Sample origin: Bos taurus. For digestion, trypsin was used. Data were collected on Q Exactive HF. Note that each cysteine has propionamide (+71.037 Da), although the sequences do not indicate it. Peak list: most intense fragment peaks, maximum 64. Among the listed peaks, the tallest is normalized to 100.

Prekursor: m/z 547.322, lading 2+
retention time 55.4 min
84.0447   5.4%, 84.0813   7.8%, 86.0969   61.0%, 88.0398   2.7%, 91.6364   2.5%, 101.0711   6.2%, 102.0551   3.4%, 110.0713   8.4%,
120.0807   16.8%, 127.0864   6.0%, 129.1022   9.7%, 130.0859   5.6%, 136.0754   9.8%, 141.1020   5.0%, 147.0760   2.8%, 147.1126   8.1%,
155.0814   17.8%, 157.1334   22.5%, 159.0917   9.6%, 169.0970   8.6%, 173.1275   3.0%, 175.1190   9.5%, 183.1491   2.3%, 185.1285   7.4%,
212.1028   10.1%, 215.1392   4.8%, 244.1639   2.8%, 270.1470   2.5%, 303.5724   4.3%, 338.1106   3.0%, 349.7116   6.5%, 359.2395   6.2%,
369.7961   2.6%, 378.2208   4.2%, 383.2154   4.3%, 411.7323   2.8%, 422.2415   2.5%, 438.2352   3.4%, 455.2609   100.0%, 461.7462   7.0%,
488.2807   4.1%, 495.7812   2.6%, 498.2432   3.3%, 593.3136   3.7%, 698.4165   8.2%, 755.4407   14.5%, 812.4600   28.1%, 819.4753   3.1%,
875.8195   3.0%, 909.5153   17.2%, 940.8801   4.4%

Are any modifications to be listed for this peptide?
No modification to report.

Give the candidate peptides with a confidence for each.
{"ALPGGPLEALR": "99%"}

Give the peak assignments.
y9++ 455.2609
imm L/I 86.0969
y8 812.4600
a2 157.1334
int(PG) 155.0814
y9 909.5153
y7 755.4407
int(PGG) 212.1028
y1 175.1190
y6 698.4165
b2 185.1285
y6++ 349.7116
y3 359.2395
int(PG-CO) 127.0864
imm E-H2O 84.0447
y7++ 378.2208
y4 488.2807
imm E 102.0551
int(PGGPL) 422.2415

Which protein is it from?
Elongator complex protein 5 (ELP5, A0AAA9TZP1), residues 127 to 137; it is shared, with other genes numbering 1.

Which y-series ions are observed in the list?
y1, y3, y4, y6, y7, y8 and y9.

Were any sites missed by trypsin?
It has none.

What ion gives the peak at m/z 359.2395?
The m/z 359.2395 peak is y3, meaning the last 3 residues (ALR), charge 1+.